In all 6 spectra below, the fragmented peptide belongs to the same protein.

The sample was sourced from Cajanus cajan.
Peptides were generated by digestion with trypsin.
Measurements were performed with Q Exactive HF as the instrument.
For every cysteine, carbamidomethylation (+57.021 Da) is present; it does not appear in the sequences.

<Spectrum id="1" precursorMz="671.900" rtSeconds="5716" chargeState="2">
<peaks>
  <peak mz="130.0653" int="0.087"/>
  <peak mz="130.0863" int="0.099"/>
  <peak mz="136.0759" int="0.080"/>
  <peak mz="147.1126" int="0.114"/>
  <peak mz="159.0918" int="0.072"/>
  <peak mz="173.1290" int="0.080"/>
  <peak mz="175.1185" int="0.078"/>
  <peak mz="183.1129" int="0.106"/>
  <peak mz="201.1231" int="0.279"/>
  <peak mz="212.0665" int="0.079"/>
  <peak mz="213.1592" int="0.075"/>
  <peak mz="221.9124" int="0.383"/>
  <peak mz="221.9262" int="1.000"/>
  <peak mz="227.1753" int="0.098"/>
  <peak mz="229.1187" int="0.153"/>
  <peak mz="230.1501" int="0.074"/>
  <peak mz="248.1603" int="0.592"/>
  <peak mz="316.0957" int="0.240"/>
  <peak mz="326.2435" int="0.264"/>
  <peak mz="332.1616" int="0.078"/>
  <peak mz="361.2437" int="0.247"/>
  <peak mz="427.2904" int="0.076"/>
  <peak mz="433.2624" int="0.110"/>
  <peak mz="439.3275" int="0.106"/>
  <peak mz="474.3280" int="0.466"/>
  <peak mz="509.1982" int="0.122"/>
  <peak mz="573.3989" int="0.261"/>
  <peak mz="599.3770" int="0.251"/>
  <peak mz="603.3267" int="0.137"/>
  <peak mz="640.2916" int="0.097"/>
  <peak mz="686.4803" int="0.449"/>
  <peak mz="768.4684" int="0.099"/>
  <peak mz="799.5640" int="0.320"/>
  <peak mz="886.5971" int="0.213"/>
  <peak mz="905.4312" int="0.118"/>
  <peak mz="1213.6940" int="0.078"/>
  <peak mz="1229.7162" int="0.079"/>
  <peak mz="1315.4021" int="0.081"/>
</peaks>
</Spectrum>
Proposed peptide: IDNNSLLVLITK
How sure: very high
Other contenders: none in contention
Ions assigned: y2 = 248.1603 | y4 = 474.3280 | y6 = 686.4803 | y7 = 799.5640 | a2 = 201.1231 | internal-LLV = 326.2435 | y5 = 573.3989 | y3 = 361.2437 | y8 = 886.5971 | b2 = 229.1187 | y1 = 147.1126 | internal-LLVL = 439.3275 | y1-NH3 = 130.0863 | internal-LL = 227.1753 | b6-NH3 = 640.2916 | y11 = 1229.7162 | internal-VLIT = 427.2904 | internal-LV = 213.1592 | y2-H2O = 230.1501

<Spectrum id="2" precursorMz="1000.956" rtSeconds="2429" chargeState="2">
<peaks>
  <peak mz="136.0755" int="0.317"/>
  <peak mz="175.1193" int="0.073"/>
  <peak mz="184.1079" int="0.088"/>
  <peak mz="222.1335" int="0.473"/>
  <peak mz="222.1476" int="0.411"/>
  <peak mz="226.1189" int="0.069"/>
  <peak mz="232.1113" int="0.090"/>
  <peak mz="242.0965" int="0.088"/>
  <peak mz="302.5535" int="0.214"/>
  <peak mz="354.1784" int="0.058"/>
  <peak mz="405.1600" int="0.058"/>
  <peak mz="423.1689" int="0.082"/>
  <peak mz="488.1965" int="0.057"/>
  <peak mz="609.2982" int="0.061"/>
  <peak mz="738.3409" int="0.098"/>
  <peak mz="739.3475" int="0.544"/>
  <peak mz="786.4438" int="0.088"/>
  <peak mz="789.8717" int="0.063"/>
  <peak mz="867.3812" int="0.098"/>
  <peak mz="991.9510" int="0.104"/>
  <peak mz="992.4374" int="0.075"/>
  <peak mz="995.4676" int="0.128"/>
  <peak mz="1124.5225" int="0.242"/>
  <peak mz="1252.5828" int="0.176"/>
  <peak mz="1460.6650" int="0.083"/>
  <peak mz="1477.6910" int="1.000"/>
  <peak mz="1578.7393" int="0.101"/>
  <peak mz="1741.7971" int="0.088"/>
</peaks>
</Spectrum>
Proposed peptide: QMYTPQQEKEEYEAAR
How sure: very high
Other contenders: none in contention
Ions assigned: y12 = 1477.6910 | y12++ = 739.3475 | Y immonium = 136.0755 | y9 = 1124.5225 | y10 = 1252.5828 | precursor-H2O++ = 991.9510 | y13 = 1578.7393 | y6 = 738.3409 | y7 = 867.3812 | a2 = 232.1113 | y14 = 1741.7971 | b2-H2O = 242.0965 | y12-NH3 = 1460.6650 | b3 = 423.1689 | precursor-NH3++ = 992.4374 | y1 = 175.1193 | internal-PQ = 226.1189 | y13++ = 789.8717 | y5 = 609.2982 | b3-H2O = 405.1600 | internal-PQQ = 354.1784

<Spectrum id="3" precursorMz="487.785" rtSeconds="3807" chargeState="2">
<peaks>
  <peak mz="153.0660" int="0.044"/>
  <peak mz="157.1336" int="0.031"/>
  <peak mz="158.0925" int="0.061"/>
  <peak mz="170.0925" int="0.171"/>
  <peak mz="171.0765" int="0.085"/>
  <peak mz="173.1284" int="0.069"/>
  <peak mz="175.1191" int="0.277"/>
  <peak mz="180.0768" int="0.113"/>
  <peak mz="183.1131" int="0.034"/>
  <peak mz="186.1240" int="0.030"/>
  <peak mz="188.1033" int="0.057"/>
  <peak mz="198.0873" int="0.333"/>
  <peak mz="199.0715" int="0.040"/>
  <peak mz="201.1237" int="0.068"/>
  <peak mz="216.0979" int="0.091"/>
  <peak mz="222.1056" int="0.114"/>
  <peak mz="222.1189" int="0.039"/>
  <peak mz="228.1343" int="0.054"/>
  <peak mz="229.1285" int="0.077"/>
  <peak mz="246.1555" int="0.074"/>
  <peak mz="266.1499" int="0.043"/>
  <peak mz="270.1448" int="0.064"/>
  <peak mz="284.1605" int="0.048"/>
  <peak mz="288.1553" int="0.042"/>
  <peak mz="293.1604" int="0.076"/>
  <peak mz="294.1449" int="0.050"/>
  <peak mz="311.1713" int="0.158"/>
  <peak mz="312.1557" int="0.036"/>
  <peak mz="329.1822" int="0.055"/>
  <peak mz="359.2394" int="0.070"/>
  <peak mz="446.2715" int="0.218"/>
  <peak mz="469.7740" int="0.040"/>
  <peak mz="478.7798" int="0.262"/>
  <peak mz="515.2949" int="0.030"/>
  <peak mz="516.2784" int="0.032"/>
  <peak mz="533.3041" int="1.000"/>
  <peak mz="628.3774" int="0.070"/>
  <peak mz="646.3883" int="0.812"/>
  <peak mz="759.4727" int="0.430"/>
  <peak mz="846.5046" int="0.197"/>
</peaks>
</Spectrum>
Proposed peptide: QSILSSIAR
How sure: very high
Other contenders: none in contention
Ions assigned: y5 = 533.3041 | y6 = 646.3883 | y7 = 759.4727 | b2-H2O = 198.0873 | y1 = 175.1191 | precursor-H2O++ = 478.7798 | y4 = 446.2715 | y8 = 846.5046 | b3-H2O = 311.1713 | b2 = 216.0979 | y2-NH3 = 229.1285 | y2 = 246.1555 | y6-H2O = 628.3774 | y3 = 359.2394 | internal-SI-CO = 173.1284 | internal-SI = 201.1237 | internal-LSS-H2O = 270.1448 | y1-NH3 = 158.0925 | a2 = 188.1033 | b3 = 329.1822 | internal-LSS = 288.1553 | b2-NH3 = 199.0715 | b3-NH3 = 312.1557 | internal-SI-H2O = 183.1131 | y5-NH3 = 516.2784 | y5-H2O = 515.2949

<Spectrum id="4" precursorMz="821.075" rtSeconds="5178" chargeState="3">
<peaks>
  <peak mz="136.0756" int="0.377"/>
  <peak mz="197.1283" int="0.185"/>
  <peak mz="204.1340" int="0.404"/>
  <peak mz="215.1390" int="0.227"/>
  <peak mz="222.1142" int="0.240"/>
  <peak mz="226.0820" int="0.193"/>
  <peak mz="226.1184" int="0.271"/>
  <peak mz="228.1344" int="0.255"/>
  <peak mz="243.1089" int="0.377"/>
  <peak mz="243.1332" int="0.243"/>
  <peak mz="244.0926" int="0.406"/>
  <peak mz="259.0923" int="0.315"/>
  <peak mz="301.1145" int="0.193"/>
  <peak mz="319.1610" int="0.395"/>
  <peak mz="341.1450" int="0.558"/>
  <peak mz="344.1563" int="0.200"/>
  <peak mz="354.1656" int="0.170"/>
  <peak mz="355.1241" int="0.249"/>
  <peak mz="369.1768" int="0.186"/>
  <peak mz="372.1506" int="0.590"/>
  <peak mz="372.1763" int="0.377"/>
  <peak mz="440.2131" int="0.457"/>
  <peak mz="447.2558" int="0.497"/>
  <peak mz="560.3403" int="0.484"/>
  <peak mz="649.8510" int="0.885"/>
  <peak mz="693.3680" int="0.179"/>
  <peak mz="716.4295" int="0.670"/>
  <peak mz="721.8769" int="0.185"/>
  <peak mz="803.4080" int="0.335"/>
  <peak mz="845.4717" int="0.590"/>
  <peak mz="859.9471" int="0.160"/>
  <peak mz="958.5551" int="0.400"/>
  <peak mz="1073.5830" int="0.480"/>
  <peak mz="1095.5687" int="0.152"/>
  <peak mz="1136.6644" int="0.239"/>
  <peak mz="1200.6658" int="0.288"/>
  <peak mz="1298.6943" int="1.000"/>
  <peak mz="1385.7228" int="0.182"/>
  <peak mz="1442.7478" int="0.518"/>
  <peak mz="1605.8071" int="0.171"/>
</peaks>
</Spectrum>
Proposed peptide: AGNEIEELYGSPQDIEGVIKDGK
How sure: very high
Other contenders: none in contention
Ions assigned: y12 = 1298.6943 | y12++ = 649.8510 | y7 = 716.4295 | b4 = 372.1506 | y8 = 845.4717 | internal-PQD = 341.1450 | y14 = 1442.7478 | y4 = 447.2558 | y5 = 560.3403 | y10 = 1073.5830 | internal-NE = 244.0926 | y2 = 204.1340 | y9 = 958.5551 | y3 = 319.1610 | Y immonium = 136.0756 | b3 = 243.1089 | internal-EIE = 372.1763 | y15++ = 803.4080 | internal-EE = 259.0923 | internal-PQ = 226.1184 | b4-NH3 = 355.1241 | internal-EI = 243.1332 | internal-EI-CO = 215.1390 | a4 = 344.1563 | b3-NH3 = 226.0820 | internal-GNE = 301.1145 | y14++ = 721.8769 | y13 = 1385.7228 | y13++ = 693.3680 | y15 = 1605.8071 | internal-EIE-H2O = 354.1656 | y16++ = 859.9471

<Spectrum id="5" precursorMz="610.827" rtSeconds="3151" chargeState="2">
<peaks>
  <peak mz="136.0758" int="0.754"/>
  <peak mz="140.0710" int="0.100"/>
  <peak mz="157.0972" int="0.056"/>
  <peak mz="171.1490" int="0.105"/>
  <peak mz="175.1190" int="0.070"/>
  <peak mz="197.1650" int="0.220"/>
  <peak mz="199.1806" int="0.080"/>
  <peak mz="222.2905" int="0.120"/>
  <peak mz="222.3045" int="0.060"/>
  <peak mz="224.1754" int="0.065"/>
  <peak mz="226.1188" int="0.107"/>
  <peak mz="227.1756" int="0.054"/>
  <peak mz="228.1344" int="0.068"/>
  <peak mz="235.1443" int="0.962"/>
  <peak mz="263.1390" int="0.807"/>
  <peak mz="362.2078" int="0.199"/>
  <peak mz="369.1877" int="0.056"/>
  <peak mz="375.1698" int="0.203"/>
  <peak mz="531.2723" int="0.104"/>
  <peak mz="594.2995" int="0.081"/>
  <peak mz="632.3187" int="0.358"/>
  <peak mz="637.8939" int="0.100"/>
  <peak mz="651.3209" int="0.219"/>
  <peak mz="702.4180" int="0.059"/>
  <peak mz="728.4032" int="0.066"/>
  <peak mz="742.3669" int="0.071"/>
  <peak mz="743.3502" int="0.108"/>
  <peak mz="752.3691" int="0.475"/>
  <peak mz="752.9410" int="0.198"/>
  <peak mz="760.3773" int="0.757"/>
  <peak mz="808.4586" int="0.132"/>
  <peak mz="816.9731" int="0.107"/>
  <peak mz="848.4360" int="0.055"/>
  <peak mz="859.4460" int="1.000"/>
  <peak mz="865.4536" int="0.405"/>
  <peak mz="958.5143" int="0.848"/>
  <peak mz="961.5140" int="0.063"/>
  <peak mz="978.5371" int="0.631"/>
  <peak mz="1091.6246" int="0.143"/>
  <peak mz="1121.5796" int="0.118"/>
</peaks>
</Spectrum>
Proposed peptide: VYVVQTRPQM
How sure: very high
Other contenders: none in contention
Ions assigned: y7 = 859.4460 | a2 = 235.1443 | y8 = 958.5143 | b2 = 263.1390 | y6 = 760.3773 | Y immonium = 136.0758 | y5 = 632.3187 | y3 = 375.1698 | b3 = 362.2078 | y9 = 1121.5796 | y6-NH3 = 743.3502 | internal-PQ = 226.1188 | y4 = 531.2723 | y6-H2O = 742.3669 | internal-VQ = 228.1344

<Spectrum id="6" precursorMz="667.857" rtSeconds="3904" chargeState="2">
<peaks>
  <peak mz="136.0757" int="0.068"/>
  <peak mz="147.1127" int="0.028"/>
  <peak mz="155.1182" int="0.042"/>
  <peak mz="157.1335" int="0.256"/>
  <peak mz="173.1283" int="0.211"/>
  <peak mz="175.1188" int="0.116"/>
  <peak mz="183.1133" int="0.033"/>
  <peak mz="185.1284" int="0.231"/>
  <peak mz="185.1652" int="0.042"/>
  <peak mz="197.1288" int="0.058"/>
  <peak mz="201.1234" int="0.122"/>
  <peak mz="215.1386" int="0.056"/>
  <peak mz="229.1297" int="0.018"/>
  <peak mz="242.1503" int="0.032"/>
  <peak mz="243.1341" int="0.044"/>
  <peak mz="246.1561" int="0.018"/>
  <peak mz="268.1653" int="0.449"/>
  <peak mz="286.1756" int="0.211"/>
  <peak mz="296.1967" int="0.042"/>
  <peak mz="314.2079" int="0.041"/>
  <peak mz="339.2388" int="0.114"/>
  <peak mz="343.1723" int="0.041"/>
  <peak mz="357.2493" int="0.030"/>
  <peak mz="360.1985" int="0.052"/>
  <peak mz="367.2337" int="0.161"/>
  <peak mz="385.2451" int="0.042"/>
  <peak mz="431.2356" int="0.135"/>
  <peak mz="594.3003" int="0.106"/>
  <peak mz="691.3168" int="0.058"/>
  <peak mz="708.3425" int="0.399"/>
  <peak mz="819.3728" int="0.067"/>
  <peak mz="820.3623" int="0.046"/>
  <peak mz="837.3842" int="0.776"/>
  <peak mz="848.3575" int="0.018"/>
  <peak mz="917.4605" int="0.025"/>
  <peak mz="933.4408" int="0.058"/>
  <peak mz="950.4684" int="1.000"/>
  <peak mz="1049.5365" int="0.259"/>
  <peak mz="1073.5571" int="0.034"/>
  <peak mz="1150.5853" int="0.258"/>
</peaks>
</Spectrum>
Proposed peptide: ALTVIENYANAR
How sure: very high
Other contenders: none in contention
Ions assigned: y8 = 950.4684 | y7 = 837.3842 | b3-H2O = 268.1653 | y6 = 708.3425 | y9 = 1049.5365 | y10 = 1150.5853 | a2 = 157.1335 | b2 = 185.1284 | internal-TV-CO = 173.1283 | b3 = 286.1756 | b4-H2O = 367.2337 | y4 = 431.2356 | internal-TV = 201.1234 | y1 = 175.1188 | y5 = 594.3003 | Y immonium = 136.0757 | y7-H2O = 819.3728 | y8-NH3 = 933.4408 | internal-LT-H2O = 197.1288 | y6-NH3 = 691.3168 | internal-LT = 215.1386 | y3 = 360.1985 | y7-NH3 = 820.3623 | internal-IE = 243.1341 | internal-LTV-H2O = 296.1967 | b4 = 385.2451 | internal-LTV = 314.2079 | y3-NH3 = 343.1723 | internal-TV-H2O = 183.1133 | a4 = 357.2493 | y2 = 246.1561 | y2-NH3 = 229.1297

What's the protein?
Uncharacterized protein (KK1_033808, A0A151RQ57).

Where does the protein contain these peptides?
QMYTPQQEKEEYEAAR (229-244), ALTVIENYANAR (407-418), IDNNSLLVLITK (434-445), QSILSSIAR (1431-1439), AGNEIEELYGSPQDIEGVIKDGK (1440-1462), VYVVQTRPQM (1463-1472).

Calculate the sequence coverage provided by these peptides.
Sequence coverage is 6% (82 of 1472 residues).